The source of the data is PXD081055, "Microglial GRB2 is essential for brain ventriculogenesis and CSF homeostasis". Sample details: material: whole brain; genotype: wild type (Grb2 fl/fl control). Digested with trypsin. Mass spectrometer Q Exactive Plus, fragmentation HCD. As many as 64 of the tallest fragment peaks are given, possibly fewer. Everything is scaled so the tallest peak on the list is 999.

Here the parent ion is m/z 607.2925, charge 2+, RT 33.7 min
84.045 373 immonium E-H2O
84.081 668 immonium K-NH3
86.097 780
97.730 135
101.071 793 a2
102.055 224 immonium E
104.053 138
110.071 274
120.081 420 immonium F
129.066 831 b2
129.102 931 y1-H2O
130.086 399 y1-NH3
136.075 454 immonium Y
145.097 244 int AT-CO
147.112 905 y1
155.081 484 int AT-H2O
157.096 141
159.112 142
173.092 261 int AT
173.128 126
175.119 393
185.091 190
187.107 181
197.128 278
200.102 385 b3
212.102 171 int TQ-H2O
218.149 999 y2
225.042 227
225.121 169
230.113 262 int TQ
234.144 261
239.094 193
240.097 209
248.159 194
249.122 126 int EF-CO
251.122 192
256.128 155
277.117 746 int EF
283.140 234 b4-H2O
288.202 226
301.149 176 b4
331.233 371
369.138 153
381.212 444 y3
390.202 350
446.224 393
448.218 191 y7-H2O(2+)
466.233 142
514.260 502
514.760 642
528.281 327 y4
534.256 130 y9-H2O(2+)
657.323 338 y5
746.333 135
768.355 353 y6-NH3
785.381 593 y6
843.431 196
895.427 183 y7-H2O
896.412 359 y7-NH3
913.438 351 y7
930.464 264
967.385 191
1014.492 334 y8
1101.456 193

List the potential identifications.
GAATQQEFYAK (prob. 0.90)